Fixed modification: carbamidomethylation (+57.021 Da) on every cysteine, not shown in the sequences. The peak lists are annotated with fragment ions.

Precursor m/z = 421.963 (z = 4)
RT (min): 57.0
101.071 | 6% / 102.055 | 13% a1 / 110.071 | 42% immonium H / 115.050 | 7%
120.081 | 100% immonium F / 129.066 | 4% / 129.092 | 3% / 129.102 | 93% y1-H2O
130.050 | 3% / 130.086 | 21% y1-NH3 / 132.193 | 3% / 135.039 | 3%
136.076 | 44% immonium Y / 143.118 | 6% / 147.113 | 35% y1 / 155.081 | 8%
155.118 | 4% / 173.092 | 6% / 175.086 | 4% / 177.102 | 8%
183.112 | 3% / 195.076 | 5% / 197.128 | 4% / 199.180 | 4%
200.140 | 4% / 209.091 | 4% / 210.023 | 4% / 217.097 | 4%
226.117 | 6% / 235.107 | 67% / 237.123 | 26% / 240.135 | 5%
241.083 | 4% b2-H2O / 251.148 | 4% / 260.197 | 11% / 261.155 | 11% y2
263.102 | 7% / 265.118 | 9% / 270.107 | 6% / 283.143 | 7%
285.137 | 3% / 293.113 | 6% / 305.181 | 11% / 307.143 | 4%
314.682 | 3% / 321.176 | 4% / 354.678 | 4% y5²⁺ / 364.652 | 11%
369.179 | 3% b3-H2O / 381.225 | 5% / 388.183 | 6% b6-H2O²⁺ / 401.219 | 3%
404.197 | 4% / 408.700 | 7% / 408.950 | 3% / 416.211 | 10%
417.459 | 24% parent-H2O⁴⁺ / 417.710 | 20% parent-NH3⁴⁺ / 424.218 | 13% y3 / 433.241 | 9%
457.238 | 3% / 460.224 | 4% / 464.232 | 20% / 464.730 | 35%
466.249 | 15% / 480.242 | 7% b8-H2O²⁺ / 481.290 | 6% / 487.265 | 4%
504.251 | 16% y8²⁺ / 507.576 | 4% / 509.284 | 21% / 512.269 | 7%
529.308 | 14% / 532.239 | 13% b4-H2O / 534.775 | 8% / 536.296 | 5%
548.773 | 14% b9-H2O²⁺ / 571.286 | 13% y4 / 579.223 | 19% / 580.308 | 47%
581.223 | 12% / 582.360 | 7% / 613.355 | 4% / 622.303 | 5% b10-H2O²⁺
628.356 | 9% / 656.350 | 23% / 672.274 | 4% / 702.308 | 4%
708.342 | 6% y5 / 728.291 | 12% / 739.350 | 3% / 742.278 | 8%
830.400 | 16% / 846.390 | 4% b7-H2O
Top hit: EEKYKDAIHFYNK - almost certain, 99%
Share of listed intensity explained: 44% | Backbone bonds with an ion: 6 of 12 | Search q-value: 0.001 | Residues whose order the peaks leave open: E1-K5, D6-I8

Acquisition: The biological material was derived from Homo sapiens. Experimental condition: material: brain; extract: sarkosyl-insoluble fraction; clinical group: Parkinson's disease; method: label-free LC-MS/MS, Q Exactive Plus. Digest: trypsin. Which fragmentation method? HCD.